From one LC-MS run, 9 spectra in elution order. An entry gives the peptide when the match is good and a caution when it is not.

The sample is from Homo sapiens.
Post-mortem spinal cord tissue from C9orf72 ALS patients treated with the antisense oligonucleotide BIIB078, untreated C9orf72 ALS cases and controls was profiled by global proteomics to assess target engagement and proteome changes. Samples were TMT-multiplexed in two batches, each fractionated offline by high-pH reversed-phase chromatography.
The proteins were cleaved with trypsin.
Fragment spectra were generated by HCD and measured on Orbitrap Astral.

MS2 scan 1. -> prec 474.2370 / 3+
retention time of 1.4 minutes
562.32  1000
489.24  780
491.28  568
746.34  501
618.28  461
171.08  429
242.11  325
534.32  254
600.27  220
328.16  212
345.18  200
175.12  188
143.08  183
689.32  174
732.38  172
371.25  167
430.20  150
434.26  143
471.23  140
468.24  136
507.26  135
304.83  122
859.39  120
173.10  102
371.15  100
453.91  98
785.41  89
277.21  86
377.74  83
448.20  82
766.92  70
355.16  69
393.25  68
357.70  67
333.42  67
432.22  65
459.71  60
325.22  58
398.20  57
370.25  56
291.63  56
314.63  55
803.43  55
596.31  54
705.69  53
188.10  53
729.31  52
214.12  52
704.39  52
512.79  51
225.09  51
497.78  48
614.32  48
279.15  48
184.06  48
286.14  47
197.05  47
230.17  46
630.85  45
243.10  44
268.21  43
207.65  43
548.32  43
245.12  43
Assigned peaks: 562.32 is b3, 489.24 is y5, 491.28 is b2, 746.34 is y8, 618.28 is y6, 171.08 is int(P[Oxidation]G), 242.11 is int(GAP[Oxidation]), 534.32 is a3, 600.27 is y6-H2O, 328.16 is y3-NH3, 345.18 is y3, 175.12 is y1, 143.08 is int(P[Oxidation]G-CO), 689.32 is y7, 732.38 is b5, 430.20 is y9++, 434.26 is b1, 471.23 is y5-H2O, 468.24 is precursor-H2O+++, 859.39 is y9, 173.10 is y3++, 371.15 is int(P[Oxidation]GAE), 785.41 is b6-H2O, 432.22 is y4, 803.43 is b6, 729.31 is y8-NH3, 704.39 is a5, 245.12 is y5++
Peptide: [TMTpro]-EGAP[Oxidation]GAEGSP[Oxidation]GR
Probability correct: 0.75
Other contenders: -

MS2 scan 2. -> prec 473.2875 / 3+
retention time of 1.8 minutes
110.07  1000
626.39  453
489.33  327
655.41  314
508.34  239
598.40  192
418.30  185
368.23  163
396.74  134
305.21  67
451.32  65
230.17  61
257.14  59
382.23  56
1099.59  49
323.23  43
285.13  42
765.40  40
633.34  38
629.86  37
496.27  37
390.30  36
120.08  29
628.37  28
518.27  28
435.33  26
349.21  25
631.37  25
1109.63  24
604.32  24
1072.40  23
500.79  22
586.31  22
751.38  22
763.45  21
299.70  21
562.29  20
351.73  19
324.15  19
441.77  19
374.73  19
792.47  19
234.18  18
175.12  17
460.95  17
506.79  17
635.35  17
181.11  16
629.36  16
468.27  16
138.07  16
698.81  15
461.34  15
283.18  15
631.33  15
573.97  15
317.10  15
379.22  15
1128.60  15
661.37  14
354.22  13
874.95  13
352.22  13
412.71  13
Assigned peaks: 110.07 is imm H, 626.39 is b3, 489.33 is b2, 655.41 is y3, 508.34 is y2, 598.40 is a3, 418.30 is b1, 396.74 is y4++, 305.21 is intact tag, 451.32 is y1, 257.14 is int(HF-CO), 382.23 is b4++, 285.13 is int(HF), 390.30 is a1, 120.08 is imm F, 500.79 is y6++, 763.45 is b4, 792.47 is y4, 461.34 is a2
Peptide: [TMTpro]-LAHHFGK[TMTpro]
Probability correct: 0.98
Other contenders: -
Calculated mass: 1416.8487 Da | Share of listed intensity explained: 74% | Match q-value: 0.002 | Source protein: Hemoglobin subunit beta (HBB, P68871) | Location: 115-121

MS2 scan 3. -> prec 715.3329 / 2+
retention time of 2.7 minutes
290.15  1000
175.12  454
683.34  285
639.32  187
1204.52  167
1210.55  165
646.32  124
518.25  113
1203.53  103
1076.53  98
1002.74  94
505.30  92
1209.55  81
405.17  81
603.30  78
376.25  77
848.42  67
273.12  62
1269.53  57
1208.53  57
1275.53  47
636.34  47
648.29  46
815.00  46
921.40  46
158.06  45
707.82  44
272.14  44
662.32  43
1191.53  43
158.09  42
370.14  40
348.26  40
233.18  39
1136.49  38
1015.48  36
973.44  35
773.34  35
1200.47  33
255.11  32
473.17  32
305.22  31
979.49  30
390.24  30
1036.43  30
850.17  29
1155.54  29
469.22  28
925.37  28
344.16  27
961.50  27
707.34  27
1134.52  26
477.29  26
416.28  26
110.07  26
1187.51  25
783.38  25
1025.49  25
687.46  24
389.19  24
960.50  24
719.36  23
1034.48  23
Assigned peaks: 290.15 is y2, 175.12 is y1, 683.34 is precursor-CH4SO++, 518.25 is y4, 1076.53 is b7-CH4SO, 505.30 is b2, 405.17 is y3, 376.25 is b1, 273.12 is y2-NH3, 636.34 is b3, 272.14 is y2-H2O, 158.09 is y1-NH3, 348.26 is a1, 305.22 is intact tag, 925.37 is y7, 961.50 is b6-CH4SO, 477.29 is a2, 783.38 is b4, 1025.49 is b6
Peptide: [TMTpro]-AEMM[Oxidation]ELN[Deamidated]DR
Probability correct: 0.95
Other contenders: -
Calculated mass: 1428.6550 Da | Share of listed intensity explained: 53% | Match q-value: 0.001 | Source protein: Glial fibrillary acidic protein (GFAP, P14136) | Location: 71-79

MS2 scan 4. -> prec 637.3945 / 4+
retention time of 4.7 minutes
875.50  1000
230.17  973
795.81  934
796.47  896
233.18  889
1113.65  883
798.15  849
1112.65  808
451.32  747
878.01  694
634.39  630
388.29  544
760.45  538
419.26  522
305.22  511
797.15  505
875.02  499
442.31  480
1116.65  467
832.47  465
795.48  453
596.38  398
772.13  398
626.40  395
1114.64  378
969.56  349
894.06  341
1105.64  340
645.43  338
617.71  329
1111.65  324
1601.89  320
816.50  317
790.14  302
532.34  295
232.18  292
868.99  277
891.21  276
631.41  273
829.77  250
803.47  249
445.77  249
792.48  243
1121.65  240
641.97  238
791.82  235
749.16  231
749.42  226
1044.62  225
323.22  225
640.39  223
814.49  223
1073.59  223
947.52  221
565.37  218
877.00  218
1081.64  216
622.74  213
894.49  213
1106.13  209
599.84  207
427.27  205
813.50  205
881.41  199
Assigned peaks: 451.32 is y1, 634.39 is y6++, 760.45 is b4, 419.26 is b1, 305.22 is intact tag, 442.31 is y2++, 832.47 is b10++, 596.38 is y8+++, 894.06 is y8++, 645.43 is b3, 532.34 is b2, 640.39 is b6++
Peptide: [TMTpro]-NILDSK[TMTpro]PTAN[Deamidated]K[TMTpro]K[TMTpro]
Probability correct: 0.95
Other contenders: -
Calculated mass: 2545.5586 Da | Share of listed intensity explained: 21% | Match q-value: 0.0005 | Source protein: Coronin-1C (CORO1C, Q9ULV4) | Location: 408-419

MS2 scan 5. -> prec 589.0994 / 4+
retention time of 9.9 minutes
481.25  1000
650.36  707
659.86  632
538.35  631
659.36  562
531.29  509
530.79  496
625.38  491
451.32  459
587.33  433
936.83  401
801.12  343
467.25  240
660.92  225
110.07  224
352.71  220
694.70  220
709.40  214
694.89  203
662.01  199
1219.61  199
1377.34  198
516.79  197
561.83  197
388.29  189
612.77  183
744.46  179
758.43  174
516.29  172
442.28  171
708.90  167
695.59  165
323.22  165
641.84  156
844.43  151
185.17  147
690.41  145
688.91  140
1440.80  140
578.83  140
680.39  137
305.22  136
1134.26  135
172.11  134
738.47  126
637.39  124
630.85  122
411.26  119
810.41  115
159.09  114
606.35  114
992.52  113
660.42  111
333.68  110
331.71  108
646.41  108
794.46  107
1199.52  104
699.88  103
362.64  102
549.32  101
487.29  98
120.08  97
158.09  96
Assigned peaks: 481.25 is b6++, 650.36 is b10-H2O++, 659.86 is b10++ 13C, 538.35 is y2, 659.36 is b10++, 531.29 is b7++ 13C, 530.79 is b7++, 625.38 is y3, 451.32 is y1, 587.33 is b8++, 110.07 is imm H, 352.71 is b3++, 758.43 is b12++, 305.22 is intact tag, 738.47 is y4, 630.85 is b9++, 699.88 is b11-H2O++
Peptide: [TMTpro]-VYHAGEVLSGVVVISSK[TMTpro] via the M+1 peak
Probability correct: 0.99
Other contenders: -
Calculated mass: 2351.3710 Da | Share of listed intensity explained: 48% | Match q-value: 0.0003 | Source protein: Vacuolar protein sorting-associated protein 26C (VPS26C, O14972) | Location: 15-31

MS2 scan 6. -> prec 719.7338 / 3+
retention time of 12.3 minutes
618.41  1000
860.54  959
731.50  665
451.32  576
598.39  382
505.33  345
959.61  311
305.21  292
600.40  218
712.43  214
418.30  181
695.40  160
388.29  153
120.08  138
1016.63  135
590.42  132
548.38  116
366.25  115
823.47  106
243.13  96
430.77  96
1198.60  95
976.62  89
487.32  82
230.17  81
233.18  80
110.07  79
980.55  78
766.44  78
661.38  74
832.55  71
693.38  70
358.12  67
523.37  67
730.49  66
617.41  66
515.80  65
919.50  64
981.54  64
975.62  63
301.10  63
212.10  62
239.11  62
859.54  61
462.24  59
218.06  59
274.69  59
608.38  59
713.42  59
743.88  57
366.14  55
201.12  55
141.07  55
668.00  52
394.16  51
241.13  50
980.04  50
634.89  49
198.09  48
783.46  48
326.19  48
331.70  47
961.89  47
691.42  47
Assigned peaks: -
Peptide: unidentified

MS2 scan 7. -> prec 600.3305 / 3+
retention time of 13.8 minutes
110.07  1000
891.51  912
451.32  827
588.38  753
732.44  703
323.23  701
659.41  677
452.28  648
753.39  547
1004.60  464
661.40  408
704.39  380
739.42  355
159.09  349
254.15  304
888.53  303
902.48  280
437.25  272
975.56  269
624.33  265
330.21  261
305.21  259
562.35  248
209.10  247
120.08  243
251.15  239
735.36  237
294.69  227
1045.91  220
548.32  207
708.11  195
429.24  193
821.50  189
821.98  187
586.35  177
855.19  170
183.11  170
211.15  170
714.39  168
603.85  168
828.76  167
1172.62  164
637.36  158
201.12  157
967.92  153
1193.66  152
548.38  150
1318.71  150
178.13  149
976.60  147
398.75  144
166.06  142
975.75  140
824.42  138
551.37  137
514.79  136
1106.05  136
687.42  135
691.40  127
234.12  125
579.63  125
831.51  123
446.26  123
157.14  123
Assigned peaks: 732.44 is y6, 452.28 is b1, 753.39 is b3, 661.40 is y5, 704.39 is b10++, 159.09 is imm W, 888.53 is y8, 975.56 is y9, 305.21 is intact tag, 120.08 is imm F, 735.36 is b3-H2O, 548.32 is y4, 824.42 is b4, 831.51 is y7
Peptide: [TMTpro]-FWDASGVALRPLY
Probability correct: 0.99
Other contenders: -
Calculated mass: 1797.9738 Da | Share of listed intensity explained: 27% | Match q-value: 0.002 | Source protein: Lethal(2) giant larvae protein homolog 1 (LLGL1, Q15334) | Location: 459-471

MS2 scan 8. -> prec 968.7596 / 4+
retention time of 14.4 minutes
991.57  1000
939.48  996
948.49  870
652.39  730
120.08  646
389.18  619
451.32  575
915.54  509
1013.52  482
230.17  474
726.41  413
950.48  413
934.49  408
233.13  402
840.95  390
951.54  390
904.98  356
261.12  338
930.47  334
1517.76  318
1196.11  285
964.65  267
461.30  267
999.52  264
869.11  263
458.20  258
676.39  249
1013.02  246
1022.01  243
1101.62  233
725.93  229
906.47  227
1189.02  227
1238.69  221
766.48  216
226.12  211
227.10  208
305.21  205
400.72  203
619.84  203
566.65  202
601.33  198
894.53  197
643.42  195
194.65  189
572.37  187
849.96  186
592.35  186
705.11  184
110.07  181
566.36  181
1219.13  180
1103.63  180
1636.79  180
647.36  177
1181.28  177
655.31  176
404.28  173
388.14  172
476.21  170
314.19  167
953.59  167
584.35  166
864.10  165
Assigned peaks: 991.57 is y6, 939.48 is b13-H2O++, 948.49 is b13++, 652.39 is y3, 120.08 is imm F, 389.18 is int(PYQ), 451.32 is y1, 915.54 is b5, 1013.52 is b14-NH3++, 233.13 is int(PY-CO), 840.95 is b11++, 904.98 is b12++, 261.12 is int(PY), 676.39 is b8++, 1013.02 is b14-H2O++, 1022.01 is b14++, 1101.62 is b6, 725.93 is b9++, 1238.69 is b7, 227.10 is int(PE), 305.21 is intact tag, 619.84 is b7++, 894.53 is y5, 110.07 is imm H, 476.21 is int(PYQS)
Peptide: [TMTpro]-FNVLHWHIVDDQSFPYQSITFPELSNK[TMTpro] via the M+2 peak
Probability correct: 0.99
Other contenders: -
Calculated mass: 3869.0074 Da | Share of listed intensity explained: 53% | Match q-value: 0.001 | Source protein: Beta-hexosaminidase subunit beta (HEXB, P07686) | Location: 231-257

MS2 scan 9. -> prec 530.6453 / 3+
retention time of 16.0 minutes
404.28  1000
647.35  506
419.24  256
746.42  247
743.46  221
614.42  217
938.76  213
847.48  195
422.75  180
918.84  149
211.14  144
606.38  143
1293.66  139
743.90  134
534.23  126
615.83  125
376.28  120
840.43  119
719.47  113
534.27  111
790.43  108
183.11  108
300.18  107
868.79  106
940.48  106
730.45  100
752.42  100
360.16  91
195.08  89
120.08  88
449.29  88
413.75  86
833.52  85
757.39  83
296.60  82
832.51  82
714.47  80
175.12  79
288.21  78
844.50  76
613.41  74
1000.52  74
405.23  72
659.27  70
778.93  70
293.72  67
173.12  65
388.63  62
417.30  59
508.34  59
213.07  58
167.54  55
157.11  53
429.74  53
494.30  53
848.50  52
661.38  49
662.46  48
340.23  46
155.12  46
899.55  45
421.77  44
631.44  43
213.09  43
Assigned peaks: 404.28 is b1, 647.35 is y5, 419.24 is y3, 746.42 is y6, 743.46 is b4, 614.42 is b3, 847.48 is y7, 211.14 is int(PL), 376.28 is a1, 534.27 is y4, 360.16 is int(LDM), 175.12 is y1, 288.21 is y2, 844.50 is b5, 157.11 is y1-H2O
Peptide: [TMTpro]-VPLETVLDMLR
Probability correct: 0.99
Other contenders: -
Calculated mass: 1588.9183 Da | Share of listed intensity explained: 44% | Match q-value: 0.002 | Source protein: Adenylate kinase isoenzyme 1 (AK1, P00568) | Location: 67-77